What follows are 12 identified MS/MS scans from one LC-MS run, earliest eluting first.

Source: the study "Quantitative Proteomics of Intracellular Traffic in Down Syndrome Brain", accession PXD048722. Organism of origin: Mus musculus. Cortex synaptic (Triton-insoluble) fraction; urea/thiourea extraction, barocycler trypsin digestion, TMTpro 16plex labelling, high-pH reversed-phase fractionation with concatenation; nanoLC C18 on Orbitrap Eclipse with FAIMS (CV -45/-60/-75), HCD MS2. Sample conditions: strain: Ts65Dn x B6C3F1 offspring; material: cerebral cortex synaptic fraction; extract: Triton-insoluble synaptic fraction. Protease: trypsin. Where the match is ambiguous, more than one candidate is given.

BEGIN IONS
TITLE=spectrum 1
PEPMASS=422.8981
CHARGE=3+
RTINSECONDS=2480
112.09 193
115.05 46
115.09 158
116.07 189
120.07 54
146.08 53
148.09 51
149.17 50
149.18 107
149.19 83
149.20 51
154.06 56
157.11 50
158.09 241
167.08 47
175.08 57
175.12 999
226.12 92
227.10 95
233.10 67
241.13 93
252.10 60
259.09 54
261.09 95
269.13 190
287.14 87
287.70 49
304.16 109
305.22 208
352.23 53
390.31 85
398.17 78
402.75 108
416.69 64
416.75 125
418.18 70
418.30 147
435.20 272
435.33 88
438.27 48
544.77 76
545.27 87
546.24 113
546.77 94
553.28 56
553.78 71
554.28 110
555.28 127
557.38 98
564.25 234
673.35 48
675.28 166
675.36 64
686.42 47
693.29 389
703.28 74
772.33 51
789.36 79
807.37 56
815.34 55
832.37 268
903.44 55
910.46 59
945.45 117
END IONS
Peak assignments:
  175.12 y1
  693.29 y5
  435.20 y3
  832.37 y6-17
  158.09 y1-17
  564.25 y4
  305.22 cleaved tag
  112.09 immonium R-17
  675.28 y5-18
  418.30 b1
  416.75 b4^2+
  546.24 y4-18
  304.16 y2
  557.38 b2-17
  261.09 int. EM
  287.14 y2-17
  390.31 a1
  418.18 y3-17
  233.10 int. EM-28
  416.69 y6-17^2+
  259.09 int. EE
  352.23 b3^2+
  157.11 y1-18
  287.70 b2^2+
  686.42 b3-17
Rank 1: (+304.21)-LREEMER
Certainty: high, 99%
Calculated mass: 1265.6723 Da
Share of listed intensity explained: 58%
Precursor neutral mass: 1265.672 Da

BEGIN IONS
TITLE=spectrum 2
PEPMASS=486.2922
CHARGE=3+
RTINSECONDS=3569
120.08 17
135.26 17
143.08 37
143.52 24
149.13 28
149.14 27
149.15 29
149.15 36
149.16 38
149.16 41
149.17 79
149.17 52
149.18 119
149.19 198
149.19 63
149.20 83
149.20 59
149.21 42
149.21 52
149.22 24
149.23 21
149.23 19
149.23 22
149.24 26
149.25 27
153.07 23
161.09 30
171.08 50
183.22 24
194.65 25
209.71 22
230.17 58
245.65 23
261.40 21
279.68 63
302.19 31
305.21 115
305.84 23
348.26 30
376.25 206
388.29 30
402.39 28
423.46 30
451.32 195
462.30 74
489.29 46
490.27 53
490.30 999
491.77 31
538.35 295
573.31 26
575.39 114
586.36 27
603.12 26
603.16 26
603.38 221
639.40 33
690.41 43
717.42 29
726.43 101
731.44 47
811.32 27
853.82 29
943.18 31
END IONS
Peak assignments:
  490.30 b2
  538.35 y2
  603.38 b3
  376.25 b1
  451.32 y1
  305.21 cleaved tag
  575.39 a3
  726.43 y4
  462.30 a2
  731.44 b4
  639.40 y3
  348.26 a1
  586.36 b3-17
Rank 1: (+304.21)-ANLQSTSK(+304.21)
Certainty: high, 99%
Calculated mass: 1455.8542 Da
Share of listed intensity explained: 55%
Precursor neutral mass: 1455.855 Da

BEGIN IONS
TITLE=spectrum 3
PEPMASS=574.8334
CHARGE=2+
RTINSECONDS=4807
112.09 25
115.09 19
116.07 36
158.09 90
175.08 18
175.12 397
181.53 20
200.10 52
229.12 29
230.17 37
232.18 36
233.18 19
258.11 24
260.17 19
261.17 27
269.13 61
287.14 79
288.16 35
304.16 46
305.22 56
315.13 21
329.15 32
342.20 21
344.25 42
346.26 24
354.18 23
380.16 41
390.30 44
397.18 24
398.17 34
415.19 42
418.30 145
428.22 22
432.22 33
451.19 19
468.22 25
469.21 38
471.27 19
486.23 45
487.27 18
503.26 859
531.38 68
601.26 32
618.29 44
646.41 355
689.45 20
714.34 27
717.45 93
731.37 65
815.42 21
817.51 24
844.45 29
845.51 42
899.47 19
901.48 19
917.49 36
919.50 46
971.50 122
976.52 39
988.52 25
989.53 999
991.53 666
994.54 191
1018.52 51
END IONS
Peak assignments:
  503.26 y4
  175.12 y1
  646.41 b3
  418.30 b1
  717.45 b4
  158.09 y1-17
  287.14 y2-17
  531.38 b2
  731.37 y6
  305.22 cleaved tag
  200.10 int. AQ
  304.16 y2
  486.23 y4-17
  618.29 y5
  390.30 a1
  845.51 b5
  415.19 y3-17
  432.22 y3
  601.26 y5-17
  329.15 int. AQE
  229.12 int. LD
  714.34 y6-17
  112.09 immonium R-17
  258.11 int. QE
  817.51 a5
  428.22 int. LDAQ
  315.13 int. DAQ
  689.45 a4
Rank 1: (+304.21)-LLDAQER
Certainty: high, 99%
Calculated mass: 1147.6522 Da
Share of listed intensity explained: 49%
Precursor neutral mass: 1147.652 Da

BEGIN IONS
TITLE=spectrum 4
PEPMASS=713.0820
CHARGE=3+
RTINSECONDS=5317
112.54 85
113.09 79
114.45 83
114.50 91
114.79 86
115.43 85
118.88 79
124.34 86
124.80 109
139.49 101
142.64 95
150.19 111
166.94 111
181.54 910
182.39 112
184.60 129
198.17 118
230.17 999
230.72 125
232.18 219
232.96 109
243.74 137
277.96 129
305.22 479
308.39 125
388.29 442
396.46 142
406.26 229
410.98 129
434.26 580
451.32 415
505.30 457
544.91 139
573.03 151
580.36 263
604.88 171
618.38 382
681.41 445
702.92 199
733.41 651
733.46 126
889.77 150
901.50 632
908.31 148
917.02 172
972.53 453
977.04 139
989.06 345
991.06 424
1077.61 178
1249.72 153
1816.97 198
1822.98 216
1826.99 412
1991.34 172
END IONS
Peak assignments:
  733.41 b4
  901.50 y5
  434.26 b1
  305.22 cleaved tag
  505.30 b2
  972.53 y6
  681.41 y3
  451.32 y1
  618.38 b3
  580.36 y2
  406.26 a1
  702.92 y7^2+
Rank 1: (+304.21)-EAIDK(+304.21)AGYTEK(+304.21)
Certainty: high, 99%
Calculated mass: 2136.2248 Da
Share of listed intensity explained: 38%
Precursor neutral mass: 2136.224 Da

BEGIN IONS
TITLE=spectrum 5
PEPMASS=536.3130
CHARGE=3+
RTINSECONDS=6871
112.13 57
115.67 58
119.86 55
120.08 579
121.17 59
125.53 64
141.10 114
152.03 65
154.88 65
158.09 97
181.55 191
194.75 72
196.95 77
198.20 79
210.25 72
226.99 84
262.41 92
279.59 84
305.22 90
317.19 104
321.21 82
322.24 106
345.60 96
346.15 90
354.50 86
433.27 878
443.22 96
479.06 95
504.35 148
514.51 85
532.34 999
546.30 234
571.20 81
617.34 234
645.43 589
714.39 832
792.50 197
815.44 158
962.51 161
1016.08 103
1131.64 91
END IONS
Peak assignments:
  532.34 b2
  433.27 b1
  714.39 y7
  645.43 b3
  120.08 immonium F
  546.30 y5
  617.34 y6
  792.50 b4
  962.51 y9
  815.44 y8
  504.35 a2
  317.19 y3
  158.09 y1-17
  305.22 cleaved tag
Rank 1: (+304.21)-QVLFTPATQAAR
Certainty: high, 99%
Calculated mass: 1605.9163 Da
Share of listed intensity explained: 70%
Precursor neutral mass: 1605.917 Da

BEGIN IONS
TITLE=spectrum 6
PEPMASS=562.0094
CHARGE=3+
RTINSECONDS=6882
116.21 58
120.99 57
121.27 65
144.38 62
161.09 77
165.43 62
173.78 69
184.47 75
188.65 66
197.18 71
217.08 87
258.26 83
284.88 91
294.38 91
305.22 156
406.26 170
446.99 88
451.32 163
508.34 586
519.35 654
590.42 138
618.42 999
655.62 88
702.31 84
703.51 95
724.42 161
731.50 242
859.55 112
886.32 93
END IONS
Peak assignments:
  618.42 b3
  519.35 b2
  508.34 y2
  731.50 b4
  406.26 b1
  451.32 y1
  724.42 y4
  305.22 cleaved tag
  590.42 a3
  859.55 b5
  703.51 a4
  217.08 int. SE
Rank 1: (+304.21)-TLVLQTSEGK(+304.21)
Certainty: high, 99%
Calculated mass: 1683.0064 Da
Share of listed intensity explained: 74%
Precursor neutral mass: 1683.006 Da

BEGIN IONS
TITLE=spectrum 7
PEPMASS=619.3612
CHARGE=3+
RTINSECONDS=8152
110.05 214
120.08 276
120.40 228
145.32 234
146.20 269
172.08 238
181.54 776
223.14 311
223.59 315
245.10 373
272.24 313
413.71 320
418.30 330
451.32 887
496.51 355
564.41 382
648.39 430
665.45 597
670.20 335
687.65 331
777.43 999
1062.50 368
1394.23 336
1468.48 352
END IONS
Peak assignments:
  777.43 b4
  451.32 y1
  665.45 y3
  648.39 b3
  564.41 y2
  418.30 b1
Rank 1: (+304.21)-ITEEPM(+15.99)GITLK(+304.21)
Certainty: high, 99%
Calculated mass: 1855.0622 Da
Share of listed intensity explained: 38%
Precursor neutral mass: 1855.062 Da

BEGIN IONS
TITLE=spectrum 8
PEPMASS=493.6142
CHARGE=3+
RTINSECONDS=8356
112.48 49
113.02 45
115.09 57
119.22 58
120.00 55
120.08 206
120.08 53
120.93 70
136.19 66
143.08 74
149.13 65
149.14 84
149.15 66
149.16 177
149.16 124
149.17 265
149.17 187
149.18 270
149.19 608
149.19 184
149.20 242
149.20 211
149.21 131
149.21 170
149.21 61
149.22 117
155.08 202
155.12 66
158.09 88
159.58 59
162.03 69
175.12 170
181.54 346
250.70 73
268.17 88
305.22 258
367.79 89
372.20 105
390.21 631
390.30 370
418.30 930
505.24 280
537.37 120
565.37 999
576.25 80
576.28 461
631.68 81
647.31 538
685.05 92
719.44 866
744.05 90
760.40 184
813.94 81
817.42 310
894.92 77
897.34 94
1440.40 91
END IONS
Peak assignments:
  565.37 b2
  418.30 b1
  719.44 b4
  390.21 y3
  647.31 y6
  576.28 y5
  390.30 a1
  817.42 y8
  505.24 y4
  305.22 cleaved tag
  120.08 immonium F
  155.08 int. PG
  760.40 y7
  175.12 y1
  537.37 a2
  372.20 y3-18
  268.17 int. PGL
  158.09 y1-17
  143.08 int. AA
  115.09 int. AA-28
Rank 1: (+304.21)-IFPGLAADQSR
Certainty: high, 99%
Calculated mass: 1477.8214 Da
Share of listed intensity explained: 59%
Precursor neutral mass: 1477.821 Da

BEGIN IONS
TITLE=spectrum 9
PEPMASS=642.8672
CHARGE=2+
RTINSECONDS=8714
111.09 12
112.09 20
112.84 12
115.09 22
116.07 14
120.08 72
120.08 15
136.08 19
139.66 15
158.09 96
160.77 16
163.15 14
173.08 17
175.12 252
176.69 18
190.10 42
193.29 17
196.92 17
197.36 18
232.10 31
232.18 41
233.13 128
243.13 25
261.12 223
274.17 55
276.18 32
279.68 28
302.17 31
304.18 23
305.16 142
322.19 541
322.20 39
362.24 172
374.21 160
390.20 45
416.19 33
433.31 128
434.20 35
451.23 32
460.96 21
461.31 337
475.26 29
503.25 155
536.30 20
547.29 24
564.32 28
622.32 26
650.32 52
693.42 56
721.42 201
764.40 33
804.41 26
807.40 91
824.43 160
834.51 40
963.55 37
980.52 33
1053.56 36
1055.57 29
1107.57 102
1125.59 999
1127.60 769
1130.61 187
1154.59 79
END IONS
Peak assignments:
  322.19 y2
  461.31 b2
  175.12 y1
  721.42 b4
  362.24 b1
  374.21 int. PYL
  824.43 y6
  503.25 int. PYLE
  305.16 y2-17
  433.31 a2
  158.09 y1-17
  807.40 y6-17
  120.08 immonium F
  693.42 a4
  650.32 int. PYLEF
  390.20 int. LEF
  834.51 b5
  963.55 b6
  434.20 y3-17
  451.23 y3
  564.32 y4
  547.29 y4-17
  304.18 y2-18
  112.09 immonium R-17
  136.08 immonium Y
Rank 1: (+304.21)-GVPYLEFR
Certainty: high, 99%
Calculated mass: 1283.7199 Da
Share of listed intensity explained: 47%
Precursor neutral mass: 1283.720 Da

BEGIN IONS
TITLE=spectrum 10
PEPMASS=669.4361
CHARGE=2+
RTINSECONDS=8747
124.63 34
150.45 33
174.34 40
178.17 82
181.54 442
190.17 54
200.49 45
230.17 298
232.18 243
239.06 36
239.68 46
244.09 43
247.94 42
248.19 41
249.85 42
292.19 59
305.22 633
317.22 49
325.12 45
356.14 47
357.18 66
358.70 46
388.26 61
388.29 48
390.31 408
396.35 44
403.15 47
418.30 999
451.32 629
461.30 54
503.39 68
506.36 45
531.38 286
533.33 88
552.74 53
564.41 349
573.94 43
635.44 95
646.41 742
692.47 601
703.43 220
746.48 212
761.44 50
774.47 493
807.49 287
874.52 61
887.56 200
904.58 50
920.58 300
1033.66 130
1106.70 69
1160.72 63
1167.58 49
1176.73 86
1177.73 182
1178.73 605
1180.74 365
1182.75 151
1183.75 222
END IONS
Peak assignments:
  418.30 b1
  646.41 b3
  305.22 cleaved tag
  451.32 y1
  692.47 y4
  774.47 b5
  390.31 a1
  564.41 y2
  920.58 y6
  807.49 y5
  531.38 b2
  703.43 b4
  746.48 a5
  887.56 b6
  635.44 y3
  503.39 a2
  357.18 int. LDGA
  244.09 int. DGA
Rank 1: (+304.21)-LLDGALK(+304.21)
Certainty: high, 99%
Calculated mass: 1336.8575 Da
Share of listed intensity explained: 61%
Precursor neutral mass: 1336.858 Da

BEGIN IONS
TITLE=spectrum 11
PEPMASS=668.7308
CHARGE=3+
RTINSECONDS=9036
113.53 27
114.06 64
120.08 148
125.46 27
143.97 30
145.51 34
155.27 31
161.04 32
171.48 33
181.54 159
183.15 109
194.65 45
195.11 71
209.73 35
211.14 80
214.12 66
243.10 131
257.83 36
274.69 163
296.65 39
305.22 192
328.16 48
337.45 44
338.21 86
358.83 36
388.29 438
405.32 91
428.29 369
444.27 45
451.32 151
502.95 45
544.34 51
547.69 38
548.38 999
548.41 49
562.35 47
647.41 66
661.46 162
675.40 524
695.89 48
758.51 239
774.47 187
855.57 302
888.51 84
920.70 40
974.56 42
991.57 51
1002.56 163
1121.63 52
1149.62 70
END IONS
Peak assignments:
  548.38 y2
  675.40 b3
  428.29 y5^2+
  855.57 y5
  758.51 y4
  305.22 cleaved tag
  774.47 b4
  274.69 y2^2+
  1002.56 b6
  661.46 y3
  451.32 y1
  120.08 immonium F
  243.10 b2
  183.15 int. PL-28
  338.21 b3^2+
  888.51 b5
  211.14 int. PL
  195.11 int. PP
  1149.62 b7
  214.12 int. VN
  647.41 a3
  114.06 b1
  1121.63 a7
  544.34 int. EK(+304.21)-18
  328.16 int. VNN
  562.35 int. EK(+304.21)
  974.56 a6
Rank 1: (+42.01)-AEK(+304.21)VNNFPPLPK(+304.21)
Certainty: high, 99%
Calculated mass: 2003.1701 Da
Share of listed intensity explained: 76%
Precursor neutral mass: 2003.171 Da

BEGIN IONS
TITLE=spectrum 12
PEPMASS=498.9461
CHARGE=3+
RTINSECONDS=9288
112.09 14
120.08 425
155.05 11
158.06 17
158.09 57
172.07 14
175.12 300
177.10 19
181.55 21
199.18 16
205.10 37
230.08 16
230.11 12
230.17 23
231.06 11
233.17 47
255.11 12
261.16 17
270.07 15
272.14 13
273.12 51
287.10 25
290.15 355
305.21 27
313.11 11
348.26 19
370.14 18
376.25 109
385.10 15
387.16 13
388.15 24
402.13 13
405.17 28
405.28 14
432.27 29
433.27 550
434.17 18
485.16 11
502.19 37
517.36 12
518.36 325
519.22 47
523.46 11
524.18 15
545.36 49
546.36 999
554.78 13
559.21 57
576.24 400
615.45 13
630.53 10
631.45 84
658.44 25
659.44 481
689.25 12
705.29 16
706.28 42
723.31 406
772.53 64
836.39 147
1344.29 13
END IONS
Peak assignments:
  546.36 b3
  433.27 b2
  659.44 b4
  120.08 immonium F
  723.31 y6
  576.24 y5
  290.15 y2
  518.36 a3
  175.12 y1
  836.39 y7
  376.25 b1
  631.45 a4
  772.53 b5
  559.21 y5-17
  158.09 y1-17
  273.12 y2-17
  233.17 int. LF-28
  519.22 y4
  706.28 y6-17
  502.19 y4-17
  205.10 int. FG
  405.17 y3
  305.21 cleaved tag
  287.10 int. GND
  388.15 y3-17
  348.26 a1
  177.10 int. FG-28
  434.17 int. FGND
  261.16 int. LF
  705.29 y6-18
  230.08 int. ND
  405.28 a2
  172.07 int. GN
  112.09 immonium R-17
  402.13 int. GNDD
  387.16 y3-18
  272.14 y2-18
  231.06 int. DD
Rank 1: (+304.21)-AGLILFGNDDR
Certainty: high, 99%
Calculated mass: 1493.8163 Da
Share of listed intensity explained: 93%
Precursor neutral mass: 1493.816 Da